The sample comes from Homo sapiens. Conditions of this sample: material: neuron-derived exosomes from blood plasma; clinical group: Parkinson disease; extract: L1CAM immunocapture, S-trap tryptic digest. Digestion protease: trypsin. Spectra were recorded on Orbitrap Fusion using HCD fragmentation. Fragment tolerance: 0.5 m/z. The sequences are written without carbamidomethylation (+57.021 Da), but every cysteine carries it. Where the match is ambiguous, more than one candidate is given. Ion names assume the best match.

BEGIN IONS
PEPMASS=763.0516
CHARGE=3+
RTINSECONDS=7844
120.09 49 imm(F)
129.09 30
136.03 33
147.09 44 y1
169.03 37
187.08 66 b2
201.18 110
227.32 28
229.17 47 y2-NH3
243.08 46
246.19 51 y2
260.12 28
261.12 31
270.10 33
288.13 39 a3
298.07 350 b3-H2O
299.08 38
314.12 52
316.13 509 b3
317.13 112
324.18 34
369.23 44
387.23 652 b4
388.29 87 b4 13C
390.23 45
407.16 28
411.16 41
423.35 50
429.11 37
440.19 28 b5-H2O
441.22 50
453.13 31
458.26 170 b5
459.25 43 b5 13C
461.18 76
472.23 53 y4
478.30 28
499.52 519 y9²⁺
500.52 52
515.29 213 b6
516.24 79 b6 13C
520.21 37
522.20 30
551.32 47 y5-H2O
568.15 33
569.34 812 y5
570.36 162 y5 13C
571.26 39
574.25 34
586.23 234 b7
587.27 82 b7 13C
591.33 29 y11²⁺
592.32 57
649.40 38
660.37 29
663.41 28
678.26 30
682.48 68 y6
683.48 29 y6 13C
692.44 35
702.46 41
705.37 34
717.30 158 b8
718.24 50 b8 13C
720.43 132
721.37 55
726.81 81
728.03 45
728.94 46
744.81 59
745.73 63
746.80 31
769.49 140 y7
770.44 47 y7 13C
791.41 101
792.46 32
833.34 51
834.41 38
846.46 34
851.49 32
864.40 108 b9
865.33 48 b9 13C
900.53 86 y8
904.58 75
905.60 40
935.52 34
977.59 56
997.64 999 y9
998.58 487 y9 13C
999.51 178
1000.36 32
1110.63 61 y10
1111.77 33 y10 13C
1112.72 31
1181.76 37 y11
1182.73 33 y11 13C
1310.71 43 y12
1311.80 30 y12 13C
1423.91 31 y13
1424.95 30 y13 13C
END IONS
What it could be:
  [Formyl]-GTEAAGAMFLEAIPMSIPPEVK - 0.90
Calculated monoisotopic mass: 2286.1276 Da | Precursor mass error: +2.3 ppm | Matched intensity: 71% | Bond coverage: 19 of 21 | Source protein: Alpha-1-antitrypsin (SERPINA1, P01009) | Protein positions: 368-389 | Taxon: Homo sapiens | Measured neutral mass: 2286.133 Da | Order taken from the database: G1-T2, P19-E20